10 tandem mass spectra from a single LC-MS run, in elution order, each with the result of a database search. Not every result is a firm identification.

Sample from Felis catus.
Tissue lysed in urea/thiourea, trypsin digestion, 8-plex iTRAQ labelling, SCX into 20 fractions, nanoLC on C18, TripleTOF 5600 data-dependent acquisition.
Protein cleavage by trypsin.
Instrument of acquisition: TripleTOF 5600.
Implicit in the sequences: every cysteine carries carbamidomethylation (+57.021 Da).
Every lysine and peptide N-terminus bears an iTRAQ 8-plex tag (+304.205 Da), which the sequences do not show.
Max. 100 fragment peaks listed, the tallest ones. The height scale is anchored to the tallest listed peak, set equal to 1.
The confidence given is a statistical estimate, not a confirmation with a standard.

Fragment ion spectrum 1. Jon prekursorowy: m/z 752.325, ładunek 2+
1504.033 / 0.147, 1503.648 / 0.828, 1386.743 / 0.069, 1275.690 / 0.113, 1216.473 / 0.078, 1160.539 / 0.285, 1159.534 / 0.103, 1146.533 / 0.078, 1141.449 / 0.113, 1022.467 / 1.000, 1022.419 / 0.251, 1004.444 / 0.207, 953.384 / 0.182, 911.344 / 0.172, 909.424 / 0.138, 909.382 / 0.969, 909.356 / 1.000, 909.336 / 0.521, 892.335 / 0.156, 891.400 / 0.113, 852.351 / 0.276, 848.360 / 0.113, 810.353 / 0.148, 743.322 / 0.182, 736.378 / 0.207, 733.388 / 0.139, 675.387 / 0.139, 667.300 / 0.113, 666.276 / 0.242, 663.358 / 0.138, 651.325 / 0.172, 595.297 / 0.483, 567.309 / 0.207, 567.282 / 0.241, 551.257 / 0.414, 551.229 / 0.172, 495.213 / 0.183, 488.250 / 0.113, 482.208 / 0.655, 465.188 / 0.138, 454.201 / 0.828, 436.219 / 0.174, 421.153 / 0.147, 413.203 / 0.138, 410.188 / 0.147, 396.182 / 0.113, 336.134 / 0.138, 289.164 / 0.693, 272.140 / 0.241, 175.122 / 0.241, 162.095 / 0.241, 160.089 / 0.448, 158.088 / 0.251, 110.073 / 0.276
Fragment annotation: nothing assigned
Candidate: no peptide assigned

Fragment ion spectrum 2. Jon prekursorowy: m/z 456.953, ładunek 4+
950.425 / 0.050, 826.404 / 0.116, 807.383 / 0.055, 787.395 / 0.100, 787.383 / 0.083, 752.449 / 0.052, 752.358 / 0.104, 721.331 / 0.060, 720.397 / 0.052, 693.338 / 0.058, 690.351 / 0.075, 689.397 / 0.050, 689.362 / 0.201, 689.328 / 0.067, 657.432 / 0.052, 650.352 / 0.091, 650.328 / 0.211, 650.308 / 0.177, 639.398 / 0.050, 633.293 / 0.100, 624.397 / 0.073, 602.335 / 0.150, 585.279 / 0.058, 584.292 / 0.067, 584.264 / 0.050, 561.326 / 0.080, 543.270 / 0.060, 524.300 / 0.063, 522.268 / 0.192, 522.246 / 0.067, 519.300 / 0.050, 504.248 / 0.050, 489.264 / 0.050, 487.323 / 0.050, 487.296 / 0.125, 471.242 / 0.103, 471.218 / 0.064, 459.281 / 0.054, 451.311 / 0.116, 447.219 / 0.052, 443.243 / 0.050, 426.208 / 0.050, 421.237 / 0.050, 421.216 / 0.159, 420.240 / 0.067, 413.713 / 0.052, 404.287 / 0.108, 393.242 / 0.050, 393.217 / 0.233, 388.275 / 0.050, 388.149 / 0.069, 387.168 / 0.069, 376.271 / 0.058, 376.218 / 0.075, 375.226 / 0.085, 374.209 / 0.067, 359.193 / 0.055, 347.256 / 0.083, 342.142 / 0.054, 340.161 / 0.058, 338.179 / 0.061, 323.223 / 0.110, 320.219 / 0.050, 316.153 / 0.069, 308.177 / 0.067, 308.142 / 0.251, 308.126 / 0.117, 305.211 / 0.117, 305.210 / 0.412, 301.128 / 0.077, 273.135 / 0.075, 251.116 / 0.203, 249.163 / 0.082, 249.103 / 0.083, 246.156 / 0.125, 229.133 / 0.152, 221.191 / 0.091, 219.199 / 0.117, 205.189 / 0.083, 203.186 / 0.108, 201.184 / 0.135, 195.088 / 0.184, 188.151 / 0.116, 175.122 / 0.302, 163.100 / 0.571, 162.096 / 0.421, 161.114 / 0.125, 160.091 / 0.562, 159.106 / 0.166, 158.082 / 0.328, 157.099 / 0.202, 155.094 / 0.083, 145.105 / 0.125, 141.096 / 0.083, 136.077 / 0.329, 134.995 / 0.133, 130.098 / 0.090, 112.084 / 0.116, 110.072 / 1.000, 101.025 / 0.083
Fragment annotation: nothing assigned
Candidate: no reliable match

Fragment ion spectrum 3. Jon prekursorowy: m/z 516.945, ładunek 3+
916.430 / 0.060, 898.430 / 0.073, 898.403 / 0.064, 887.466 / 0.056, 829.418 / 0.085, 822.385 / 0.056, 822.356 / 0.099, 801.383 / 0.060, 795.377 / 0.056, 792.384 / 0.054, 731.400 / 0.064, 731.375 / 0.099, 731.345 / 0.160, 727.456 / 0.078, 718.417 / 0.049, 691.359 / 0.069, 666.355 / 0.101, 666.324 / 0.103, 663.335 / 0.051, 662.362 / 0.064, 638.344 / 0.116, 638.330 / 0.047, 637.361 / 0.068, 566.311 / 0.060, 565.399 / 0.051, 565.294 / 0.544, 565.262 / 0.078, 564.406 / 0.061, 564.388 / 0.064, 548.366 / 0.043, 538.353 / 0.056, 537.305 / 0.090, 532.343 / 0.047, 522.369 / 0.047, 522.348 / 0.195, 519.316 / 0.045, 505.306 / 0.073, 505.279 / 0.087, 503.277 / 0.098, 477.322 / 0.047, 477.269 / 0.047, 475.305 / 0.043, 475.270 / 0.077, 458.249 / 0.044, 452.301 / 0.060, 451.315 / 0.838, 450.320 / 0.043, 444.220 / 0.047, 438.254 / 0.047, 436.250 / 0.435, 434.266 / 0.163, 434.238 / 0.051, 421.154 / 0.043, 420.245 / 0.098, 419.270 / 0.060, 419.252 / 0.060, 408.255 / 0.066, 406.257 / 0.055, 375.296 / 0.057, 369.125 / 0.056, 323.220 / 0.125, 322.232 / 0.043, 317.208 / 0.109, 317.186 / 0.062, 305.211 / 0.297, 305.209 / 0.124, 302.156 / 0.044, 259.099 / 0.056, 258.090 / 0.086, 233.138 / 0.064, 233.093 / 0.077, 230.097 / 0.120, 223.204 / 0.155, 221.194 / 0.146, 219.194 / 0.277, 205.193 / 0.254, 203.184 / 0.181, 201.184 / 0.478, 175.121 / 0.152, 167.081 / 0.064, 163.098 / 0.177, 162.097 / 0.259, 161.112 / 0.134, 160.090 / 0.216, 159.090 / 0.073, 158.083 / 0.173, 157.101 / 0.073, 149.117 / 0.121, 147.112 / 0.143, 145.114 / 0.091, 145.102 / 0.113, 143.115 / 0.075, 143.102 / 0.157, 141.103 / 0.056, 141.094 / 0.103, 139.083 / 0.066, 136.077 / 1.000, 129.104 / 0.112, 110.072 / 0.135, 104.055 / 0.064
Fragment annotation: imm. M at 104.055, imm. Y at 136.077, whole tag at 305.211, a1 at 408.255, internal PCY at 421.154, b1 at 436.250, y1 at 451.315, a2 at 537.305, y2 at 564.406, b2 at 565.294, y3 at 727.456, b4 at 822.385
Candidate: MEPCYIK [tentative]

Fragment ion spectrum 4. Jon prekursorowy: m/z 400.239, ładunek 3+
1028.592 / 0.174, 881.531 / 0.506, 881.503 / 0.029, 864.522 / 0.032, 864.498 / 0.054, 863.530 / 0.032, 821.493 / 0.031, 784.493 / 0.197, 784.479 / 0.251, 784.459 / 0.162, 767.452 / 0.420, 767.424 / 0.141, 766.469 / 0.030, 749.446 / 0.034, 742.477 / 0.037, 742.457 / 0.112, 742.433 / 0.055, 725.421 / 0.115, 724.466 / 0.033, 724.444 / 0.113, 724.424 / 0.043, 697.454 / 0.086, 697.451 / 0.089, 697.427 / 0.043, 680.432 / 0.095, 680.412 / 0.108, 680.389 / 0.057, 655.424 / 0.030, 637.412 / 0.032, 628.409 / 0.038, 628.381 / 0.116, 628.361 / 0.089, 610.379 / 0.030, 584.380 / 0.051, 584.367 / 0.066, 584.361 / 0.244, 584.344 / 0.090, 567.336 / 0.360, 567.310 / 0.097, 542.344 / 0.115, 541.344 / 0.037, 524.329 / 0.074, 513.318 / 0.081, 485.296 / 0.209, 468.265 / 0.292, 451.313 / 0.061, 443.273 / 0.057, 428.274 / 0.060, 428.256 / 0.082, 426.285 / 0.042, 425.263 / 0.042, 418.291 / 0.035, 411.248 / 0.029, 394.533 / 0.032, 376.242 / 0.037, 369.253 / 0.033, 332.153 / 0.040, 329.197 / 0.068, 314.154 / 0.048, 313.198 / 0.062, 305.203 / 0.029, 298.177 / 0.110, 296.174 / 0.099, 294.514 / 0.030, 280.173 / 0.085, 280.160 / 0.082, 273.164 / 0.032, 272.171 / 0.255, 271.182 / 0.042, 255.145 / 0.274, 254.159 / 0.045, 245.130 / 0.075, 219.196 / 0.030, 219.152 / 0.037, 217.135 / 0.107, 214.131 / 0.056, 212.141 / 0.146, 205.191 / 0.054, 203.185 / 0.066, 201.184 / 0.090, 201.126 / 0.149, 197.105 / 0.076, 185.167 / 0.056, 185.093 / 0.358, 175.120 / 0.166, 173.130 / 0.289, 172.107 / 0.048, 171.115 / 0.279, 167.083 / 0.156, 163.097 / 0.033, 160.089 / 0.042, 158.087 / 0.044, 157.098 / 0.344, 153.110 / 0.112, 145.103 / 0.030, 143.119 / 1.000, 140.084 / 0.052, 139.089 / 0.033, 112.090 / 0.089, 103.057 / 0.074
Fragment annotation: nothing assigned
Candidate: no reliable match

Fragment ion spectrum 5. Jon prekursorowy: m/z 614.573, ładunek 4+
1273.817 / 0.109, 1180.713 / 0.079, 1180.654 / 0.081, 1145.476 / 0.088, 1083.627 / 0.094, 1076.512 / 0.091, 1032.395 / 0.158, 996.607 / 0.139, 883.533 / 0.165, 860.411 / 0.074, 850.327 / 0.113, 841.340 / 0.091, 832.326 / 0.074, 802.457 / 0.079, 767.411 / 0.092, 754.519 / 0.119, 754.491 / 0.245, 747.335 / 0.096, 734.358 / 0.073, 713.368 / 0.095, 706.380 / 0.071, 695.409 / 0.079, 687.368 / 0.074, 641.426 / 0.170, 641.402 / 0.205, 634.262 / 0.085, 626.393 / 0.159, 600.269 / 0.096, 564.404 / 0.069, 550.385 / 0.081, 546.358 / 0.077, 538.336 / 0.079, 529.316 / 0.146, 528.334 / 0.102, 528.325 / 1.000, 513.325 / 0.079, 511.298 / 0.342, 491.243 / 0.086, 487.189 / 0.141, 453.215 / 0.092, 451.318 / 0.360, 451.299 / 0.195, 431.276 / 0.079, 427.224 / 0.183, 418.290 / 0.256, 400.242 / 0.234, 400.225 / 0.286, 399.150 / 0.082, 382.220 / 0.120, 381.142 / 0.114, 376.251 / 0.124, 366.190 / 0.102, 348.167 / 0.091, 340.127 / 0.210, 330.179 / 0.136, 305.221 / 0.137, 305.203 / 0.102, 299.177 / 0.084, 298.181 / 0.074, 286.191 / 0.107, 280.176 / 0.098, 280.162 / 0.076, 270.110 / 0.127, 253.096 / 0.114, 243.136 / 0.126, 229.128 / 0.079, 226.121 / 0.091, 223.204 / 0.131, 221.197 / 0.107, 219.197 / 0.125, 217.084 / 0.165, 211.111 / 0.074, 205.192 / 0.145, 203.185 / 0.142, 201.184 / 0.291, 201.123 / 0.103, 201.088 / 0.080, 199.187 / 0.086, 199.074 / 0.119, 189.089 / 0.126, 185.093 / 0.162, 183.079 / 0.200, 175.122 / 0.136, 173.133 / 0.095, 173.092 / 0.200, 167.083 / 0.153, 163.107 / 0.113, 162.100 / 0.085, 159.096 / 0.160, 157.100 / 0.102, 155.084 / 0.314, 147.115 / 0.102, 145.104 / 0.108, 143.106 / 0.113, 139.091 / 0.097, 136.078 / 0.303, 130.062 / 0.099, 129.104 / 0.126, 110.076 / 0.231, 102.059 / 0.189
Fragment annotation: nothing assigned
Candidate: not identified

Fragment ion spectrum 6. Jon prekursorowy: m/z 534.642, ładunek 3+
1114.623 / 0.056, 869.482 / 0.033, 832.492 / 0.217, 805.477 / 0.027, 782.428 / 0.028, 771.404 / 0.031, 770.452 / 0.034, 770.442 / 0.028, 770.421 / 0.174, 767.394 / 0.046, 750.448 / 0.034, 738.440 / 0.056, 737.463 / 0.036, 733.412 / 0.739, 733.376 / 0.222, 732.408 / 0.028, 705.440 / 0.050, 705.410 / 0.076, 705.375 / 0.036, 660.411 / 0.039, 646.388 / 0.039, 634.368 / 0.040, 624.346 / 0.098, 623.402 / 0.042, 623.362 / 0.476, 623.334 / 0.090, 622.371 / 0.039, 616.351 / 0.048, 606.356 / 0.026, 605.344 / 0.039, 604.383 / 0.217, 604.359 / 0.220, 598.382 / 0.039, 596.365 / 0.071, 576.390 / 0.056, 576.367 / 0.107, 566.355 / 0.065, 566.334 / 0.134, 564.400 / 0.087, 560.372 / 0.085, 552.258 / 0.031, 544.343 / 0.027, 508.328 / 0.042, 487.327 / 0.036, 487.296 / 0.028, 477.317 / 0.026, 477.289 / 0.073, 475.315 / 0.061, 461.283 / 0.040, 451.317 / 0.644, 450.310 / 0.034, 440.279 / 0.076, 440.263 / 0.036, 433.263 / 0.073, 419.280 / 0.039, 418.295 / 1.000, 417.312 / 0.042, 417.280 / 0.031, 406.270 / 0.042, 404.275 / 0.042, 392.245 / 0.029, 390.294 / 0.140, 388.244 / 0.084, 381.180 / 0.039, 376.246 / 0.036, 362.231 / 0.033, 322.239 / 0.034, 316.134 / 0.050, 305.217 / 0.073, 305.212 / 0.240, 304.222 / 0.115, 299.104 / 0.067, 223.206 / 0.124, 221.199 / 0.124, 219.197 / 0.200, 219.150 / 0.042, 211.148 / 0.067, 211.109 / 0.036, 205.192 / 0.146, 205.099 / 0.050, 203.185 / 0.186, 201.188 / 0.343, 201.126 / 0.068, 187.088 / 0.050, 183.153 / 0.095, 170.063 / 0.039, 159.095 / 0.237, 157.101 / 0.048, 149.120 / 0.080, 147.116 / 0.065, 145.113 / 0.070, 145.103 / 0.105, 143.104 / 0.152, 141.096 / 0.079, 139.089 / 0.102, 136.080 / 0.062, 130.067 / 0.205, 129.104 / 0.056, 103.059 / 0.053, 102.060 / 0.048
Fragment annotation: whole tag at 305.212, a1 at 390.294, b1 at 418.295, y1 at 451.317, y2 at 566.355, a2 at 576.390, b2 at 604.383, y3 at 623.362, a3 at 705.410, b3 at 733.412, y4 at 770.442, b4 at 832.492
Candidate: LWEVFGDK [fairly confident]
Mods: only the fixed ones | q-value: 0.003

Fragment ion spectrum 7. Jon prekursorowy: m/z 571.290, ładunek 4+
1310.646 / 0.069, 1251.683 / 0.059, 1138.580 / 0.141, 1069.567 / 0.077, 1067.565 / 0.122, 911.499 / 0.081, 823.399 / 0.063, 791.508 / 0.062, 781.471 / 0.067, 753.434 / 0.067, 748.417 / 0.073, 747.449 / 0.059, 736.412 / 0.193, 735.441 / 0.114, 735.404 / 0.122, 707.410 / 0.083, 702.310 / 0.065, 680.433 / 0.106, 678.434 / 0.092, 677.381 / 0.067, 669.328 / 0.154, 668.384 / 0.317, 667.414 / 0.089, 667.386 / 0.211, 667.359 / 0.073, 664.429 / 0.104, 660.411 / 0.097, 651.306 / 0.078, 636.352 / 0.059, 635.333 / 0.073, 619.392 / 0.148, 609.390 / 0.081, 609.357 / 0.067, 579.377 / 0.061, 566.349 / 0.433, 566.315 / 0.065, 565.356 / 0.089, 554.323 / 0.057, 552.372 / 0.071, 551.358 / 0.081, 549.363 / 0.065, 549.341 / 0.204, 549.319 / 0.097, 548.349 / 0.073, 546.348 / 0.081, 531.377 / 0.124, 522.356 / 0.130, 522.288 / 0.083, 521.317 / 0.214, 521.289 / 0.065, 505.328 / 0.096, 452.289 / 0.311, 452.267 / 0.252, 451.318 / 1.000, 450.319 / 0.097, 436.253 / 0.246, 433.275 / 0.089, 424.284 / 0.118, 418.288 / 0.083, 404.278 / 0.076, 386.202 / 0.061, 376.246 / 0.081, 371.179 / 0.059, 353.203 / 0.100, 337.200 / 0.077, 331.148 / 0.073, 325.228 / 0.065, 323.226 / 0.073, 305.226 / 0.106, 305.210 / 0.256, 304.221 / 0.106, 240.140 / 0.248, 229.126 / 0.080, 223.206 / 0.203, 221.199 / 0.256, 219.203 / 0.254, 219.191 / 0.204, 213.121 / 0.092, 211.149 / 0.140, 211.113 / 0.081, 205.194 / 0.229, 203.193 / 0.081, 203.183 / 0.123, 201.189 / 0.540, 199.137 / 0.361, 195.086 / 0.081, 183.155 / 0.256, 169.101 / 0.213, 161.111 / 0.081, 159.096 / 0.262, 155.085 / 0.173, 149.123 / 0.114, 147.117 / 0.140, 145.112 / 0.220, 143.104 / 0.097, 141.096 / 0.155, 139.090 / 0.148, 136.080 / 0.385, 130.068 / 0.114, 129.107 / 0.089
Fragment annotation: nothing assigned
Candidate: no confident match

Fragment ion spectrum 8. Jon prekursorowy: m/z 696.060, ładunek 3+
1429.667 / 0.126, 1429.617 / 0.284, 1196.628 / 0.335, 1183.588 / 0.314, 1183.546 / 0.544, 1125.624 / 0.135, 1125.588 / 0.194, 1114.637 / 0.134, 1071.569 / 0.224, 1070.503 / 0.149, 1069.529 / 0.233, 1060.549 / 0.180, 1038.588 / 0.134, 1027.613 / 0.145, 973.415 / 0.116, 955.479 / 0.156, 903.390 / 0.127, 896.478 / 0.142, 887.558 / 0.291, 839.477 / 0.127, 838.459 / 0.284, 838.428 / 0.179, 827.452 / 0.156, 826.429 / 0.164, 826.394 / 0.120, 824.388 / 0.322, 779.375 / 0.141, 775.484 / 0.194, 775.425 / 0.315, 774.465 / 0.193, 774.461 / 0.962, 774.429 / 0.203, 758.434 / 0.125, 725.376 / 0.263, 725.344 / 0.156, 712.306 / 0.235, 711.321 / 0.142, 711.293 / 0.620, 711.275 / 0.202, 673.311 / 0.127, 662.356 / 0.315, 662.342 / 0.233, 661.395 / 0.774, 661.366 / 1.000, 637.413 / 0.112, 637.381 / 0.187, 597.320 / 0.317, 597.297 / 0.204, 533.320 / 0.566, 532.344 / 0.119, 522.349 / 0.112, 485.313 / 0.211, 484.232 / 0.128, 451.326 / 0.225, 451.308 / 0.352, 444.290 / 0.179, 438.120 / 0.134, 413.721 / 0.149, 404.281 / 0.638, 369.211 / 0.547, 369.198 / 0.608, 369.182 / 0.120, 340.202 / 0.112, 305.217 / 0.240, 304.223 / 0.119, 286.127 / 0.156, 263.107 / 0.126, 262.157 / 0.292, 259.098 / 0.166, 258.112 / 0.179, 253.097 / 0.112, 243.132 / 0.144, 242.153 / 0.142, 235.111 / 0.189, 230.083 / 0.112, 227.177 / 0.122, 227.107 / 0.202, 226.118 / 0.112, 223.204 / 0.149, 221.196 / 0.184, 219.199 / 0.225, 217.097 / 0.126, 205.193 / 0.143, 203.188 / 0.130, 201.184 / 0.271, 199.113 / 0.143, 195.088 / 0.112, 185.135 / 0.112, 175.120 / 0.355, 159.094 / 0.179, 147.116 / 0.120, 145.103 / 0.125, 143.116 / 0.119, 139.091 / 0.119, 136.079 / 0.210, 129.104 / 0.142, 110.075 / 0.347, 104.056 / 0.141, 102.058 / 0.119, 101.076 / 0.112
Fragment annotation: nothing assigned
Candidate: unidentified

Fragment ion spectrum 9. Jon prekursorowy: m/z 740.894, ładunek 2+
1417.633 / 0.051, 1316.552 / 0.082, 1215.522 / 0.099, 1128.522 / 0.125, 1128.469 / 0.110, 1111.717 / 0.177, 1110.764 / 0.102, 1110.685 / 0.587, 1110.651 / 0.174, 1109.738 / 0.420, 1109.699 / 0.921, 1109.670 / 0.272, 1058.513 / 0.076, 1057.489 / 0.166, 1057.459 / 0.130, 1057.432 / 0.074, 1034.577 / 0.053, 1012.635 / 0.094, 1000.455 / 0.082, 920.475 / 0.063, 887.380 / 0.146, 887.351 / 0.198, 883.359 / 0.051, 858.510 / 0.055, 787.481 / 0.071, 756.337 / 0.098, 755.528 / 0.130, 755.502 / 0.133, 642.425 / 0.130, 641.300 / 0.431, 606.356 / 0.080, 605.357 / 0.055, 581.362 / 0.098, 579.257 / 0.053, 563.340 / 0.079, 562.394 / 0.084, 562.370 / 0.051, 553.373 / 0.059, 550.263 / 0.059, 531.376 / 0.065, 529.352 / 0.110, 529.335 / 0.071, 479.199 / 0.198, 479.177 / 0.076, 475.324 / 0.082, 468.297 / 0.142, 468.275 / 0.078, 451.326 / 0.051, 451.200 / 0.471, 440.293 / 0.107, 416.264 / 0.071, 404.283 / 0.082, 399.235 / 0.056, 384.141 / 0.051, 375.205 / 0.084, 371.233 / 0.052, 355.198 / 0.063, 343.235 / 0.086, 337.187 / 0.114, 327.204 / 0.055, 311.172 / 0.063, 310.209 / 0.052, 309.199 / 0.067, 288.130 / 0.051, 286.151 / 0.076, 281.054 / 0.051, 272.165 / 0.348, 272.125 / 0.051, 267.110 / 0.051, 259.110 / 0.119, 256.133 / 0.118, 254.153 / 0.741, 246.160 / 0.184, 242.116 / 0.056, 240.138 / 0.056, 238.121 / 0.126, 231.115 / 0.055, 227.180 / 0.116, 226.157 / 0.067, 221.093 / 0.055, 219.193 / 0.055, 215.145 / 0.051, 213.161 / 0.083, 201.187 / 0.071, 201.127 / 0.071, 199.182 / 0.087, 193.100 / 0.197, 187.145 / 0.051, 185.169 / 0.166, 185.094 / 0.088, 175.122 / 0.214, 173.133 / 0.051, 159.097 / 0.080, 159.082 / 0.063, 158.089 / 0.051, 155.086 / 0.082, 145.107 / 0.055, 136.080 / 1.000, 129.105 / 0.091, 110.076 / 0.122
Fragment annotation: nothing assigned
Candidate: none found

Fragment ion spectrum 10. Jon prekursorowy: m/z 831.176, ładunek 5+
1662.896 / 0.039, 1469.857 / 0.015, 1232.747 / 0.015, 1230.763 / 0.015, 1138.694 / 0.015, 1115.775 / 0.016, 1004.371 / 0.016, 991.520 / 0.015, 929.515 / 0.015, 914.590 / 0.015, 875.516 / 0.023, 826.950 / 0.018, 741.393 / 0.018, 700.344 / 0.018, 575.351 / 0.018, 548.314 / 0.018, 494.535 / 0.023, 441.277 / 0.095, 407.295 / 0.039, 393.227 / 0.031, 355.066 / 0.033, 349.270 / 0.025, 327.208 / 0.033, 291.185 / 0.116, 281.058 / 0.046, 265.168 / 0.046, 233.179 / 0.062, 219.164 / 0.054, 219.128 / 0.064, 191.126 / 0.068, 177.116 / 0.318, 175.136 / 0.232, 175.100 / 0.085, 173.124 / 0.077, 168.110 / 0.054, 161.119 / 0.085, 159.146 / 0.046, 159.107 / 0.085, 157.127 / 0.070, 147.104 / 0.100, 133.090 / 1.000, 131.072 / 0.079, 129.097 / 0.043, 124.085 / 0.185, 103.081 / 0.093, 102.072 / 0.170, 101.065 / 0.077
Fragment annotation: nothing assigned
Candidate: none found